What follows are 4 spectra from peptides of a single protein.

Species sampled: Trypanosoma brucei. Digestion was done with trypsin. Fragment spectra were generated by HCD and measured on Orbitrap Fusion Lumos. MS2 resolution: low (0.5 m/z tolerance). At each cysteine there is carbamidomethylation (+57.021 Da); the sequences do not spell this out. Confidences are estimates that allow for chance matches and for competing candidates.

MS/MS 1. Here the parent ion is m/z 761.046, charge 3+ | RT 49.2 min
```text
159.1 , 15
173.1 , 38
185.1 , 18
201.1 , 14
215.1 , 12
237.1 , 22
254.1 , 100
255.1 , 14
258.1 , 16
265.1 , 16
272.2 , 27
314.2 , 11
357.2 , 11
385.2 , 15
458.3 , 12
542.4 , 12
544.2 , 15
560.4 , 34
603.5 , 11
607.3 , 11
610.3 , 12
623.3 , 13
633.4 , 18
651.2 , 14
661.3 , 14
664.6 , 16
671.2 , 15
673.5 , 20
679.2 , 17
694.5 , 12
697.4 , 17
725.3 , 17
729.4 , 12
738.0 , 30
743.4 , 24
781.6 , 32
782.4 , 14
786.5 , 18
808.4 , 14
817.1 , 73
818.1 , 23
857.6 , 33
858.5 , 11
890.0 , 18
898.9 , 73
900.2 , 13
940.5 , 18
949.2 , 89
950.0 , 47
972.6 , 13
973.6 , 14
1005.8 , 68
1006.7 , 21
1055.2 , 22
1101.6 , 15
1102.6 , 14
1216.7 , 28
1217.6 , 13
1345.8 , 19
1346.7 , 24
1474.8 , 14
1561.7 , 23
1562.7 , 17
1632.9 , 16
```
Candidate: ATVLTYASEEDEDALLREQK
Match probability: 99%
Assigned peaks: 560.4 (y4), 786.5 (y6), 857.6 (y7), 972.6 (y8), 1101.6 (y9), 1216.7 (y10), 1345.8 (y11), 1474.8 (y12), 738.0 (y12^2), 1561.7 (y13), 781.6 (y13^2), 1632.9 (y14), 817.1 (y14^2), 898.9 (y15^2), 949.2 (y16^2), 1005.8 (y17^2), 1055.2 (y18^2), 173.1 (b2), 272.2 (b3), 385.2 (b4), 258.1 (y2-17), 542.4 (y4-18), 254.1 (b3-18), 673.5 (y5 or y11^2), 858.5 (y7 iso1), 1217.6 (y10 iso1), 1562.7 (y13 iso1)

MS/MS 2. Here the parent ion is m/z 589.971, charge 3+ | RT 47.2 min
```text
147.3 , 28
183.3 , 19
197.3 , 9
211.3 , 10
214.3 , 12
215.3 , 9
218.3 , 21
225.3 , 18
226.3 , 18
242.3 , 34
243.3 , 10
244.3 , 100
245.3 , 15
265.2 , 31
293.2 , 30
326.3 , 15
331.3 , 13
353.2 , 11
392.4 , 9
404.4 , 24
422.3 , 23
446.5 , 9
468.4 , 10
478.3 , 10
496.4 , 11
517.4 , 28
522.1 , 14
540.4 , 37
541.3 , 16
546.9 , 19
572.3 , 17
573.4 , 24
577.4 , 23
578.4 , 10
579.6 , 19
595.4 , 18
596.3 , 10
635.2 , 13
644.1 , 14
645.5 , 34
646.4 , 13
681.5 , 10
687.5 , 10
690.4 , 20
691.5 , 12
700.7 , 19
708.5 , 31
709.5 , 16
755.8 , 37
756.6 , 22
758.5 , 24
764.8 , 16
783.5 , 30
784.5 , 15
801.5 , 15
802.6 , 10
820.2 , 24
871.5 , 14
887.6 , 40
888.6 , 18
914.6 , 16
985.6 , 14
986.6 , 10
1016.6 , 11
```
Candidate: EGAHTVLYNPIDVDPK
Match probability: 99%
Assigned peaks: 147.3 (y1), 244.3 (y2), 573.4 (y5), 783.5 (y7), 392.4 (y7^2), 687.5 (y12^2), 755.8 (y13^2), 820.2 (y15^2), 496.4 (b5), 595.4 (b6), 708.5 (b7), 871.5 (b8), 985.6 (b9), 577.4 (b6-18), 690.4 (b7-18), 578.4 (b6-18 iso1), 596.3 (b6 iso1), 709.5 (b7 iso1), 784.5 (y7 iso1), 986.6 (b9 iso1)

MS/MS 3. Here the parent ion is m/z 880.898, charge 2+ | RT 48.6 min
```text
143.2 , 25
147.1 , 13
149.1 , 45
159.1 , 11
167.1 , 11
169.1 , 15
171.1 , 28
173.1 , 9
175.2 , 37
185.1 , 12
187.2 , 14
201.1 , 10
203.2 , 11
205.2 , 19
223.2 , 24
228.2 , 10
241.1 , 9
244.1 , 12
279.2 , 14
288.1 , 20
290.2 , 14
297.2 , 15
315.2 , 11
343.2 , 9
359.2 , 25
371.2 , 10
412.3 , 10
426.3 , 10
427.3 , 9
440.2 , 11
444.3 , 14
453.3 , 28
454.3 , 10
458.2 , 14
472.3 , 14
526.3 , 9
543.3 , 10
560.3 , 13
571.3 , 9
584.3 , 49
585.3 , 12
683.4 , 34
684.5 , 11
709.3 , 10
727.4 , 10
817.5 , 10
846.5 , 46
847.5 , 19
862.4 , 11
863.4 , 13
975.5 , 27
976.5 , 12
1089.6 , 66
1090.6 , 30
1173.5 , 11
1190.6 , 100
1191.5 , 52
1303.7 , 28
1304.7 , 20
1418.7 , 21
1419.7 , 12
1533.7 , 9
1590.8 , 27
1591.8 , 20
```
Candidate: VAGDDLTNEYVMYDR
Match probability: 99%
Assigned peaks: 175.2 (y1), 290.2 (y2), 453.3 (y3), 584.3 (y4), 683.4 (y5), 846.5 (y6), 975.5 (y7), 1089.6 (y8), 1190.6 (y9), 1303.7 (y10), 1418.7 (y11), 1533.7 (y12), 1590.8 (y13), 171.1 (b2), 228.2 (b3), 343.2 (b4), 458.2 (b5), 571.3 (b6), 1173.5 (y9-17), 440.2 (b5-18), 143.2 (a2), 315.2 (a4), 543.3 (a6), 454.3 (y3 iso1), 585.3 (y4 iso1), 684.5 (y5 iso1), 847.5 (y6 iso1), 976.5 (y7 iso1), 1090.6 (y8 iso1), 1191.5 (y9 iso1), 1304.7 (y10 iso1), 1419.7 (y11 iso1), 1591.8 (y13 iso1)

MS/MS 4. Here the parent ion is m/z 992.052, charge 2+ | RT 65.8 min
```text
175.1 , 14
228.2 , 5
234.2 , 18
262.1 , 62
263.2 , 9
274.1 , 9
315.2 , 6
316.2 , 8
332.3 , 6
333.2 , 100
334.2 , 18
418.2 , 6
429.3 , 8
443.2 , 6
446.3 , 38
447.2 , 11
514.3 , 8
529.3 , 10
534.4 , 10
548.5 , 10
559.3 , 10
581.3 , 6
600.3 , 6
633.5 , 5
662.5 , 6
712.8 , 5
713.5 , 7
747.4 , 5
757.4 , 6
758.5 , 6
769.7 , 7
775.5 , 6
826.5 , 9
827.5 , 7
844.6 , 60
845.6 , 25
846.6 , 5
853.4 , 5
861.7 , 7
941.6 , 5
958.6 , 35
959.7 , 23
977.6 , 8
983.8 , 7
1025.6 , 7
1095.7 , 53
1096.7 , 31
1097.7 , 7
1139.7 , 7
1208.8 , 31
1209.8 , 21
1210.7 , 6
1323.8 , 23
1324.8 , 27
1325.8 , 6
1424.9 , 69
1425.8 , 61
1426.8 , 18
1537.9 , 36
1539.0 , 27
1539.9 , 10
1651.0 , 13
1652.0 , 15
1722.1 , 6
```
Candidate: NFALITDIHNPNVFLVR
Match probability: 99%
Assigned peaks: 175.1 (y1), 274.1 (y2), 534.4 (y4), 633.5 (y5), 844.6 (y7), 958.6 (y8), 1095.7 (y9), 548.5 (y9^2), 1208.8 (y10), 1323.8 (y11), 662.5 (y11^2), 1424.9 (y12), 1537.9 (y13), 769.7 (y13^2), 1651.0 (y14), 1722.1 (y15), 861.7 (y15^2), 262.1 (b2), 333.2 (b3), 446.3 (b4), 559.3 (b5), 775.5 (b7), 1025.6 (b9), 1139.7 (b10), 941.6 (y8-17), 315.2 (b3-18), 316.2 (b3-17), 429.3 (b4-17), 757.4 (b7-18), 234.2 (a2), 418.2 (a4), 826.5 (y14^2 or y7-18), 447.2 (b4 iso1), 845.6 (y7 iso1), 959.7 (y8 iso1), 1096.7 (y9 iso1), 1209.8 (y10 iso1), 1425.8 (y12 iso1), 1539.0 (y13 iso1), 1652.0 (y14 iso1)

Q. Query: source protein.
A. Uncharacterized protein (Tb09.160.3260, Q38F77).

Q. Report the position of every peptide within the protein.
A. NFALITDIHNPNVFLVR (16-32), ATVLTYASEEDEDALLREQK (118-137), EGAHTVLYNPIDVDPK (206-221), VAGDDLTNEYVMYDR (377-391).

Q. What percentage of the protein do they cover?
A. 14% coverage, from 68 of 495 residues.